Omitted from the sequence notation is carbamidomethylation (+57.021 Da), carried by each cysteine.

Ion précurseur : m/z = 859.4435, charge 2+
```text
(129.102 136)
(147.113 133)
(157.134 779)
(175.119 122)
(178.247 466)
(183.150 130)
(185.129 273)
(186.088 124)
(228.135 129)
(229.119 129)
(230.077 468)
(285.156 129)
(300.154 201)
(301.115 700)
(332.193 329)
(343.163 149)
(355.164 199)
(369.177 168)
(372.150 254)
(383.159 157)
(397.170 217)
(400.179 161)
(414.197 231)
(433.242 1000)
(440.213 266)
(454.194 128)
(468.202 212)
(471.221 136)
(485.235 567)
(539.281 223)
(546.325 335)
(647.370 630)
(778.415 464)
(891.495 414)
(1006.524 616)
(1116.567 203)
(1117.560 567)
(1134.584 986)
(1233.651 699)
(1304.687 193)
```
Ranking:
1) AIDNAVQDLMTITGQK (99%)
PTMs: none
Chemical formula: C72H124N20O26S
Calculated monoisotopic mass: 1716.8716 Da
Share of listed intensity explained: 80%
Backbone bonds with an ion: 13 of 15
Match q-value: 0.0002
Marked peaks: 147.11 y(1)+, 332.19 y(3)+, 433.24 y(4)+, 546.33 y(5)+, 647.37 y(6)+, 778.42 y(7)+, 891.50 y(8)+, 1006.52 y(9)+, 1134.58 y(10)+, 1233.65 y(11)+, 1304.69 y(12)+, 185.13 b(2)+, 300.15 b(3)+, 414.20 b(4)+, 485.24 b(5)+, 129.10 y(1)-H2O+, 1116.57 y(10)-H2O+, 1117.56 y(10)-NH3+, 397.17 b(4)-NH3+, 157.13 a(2)+, 186.09 internal NA, 228.14 internal VQ, 229.12 internal ID, 230.08 internal DN, 285.16 internal NAV, 301.12 internal DNA, 343.16 internal IDN

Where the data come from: The sample was obtained from Moorella thermoacetica ATCC 39073. Recorded for this sample: strain: ATCC 39073. The protease here was trypsin. Mass spectrometer Orbitrap Fusion Lumos, fragmentation HCD.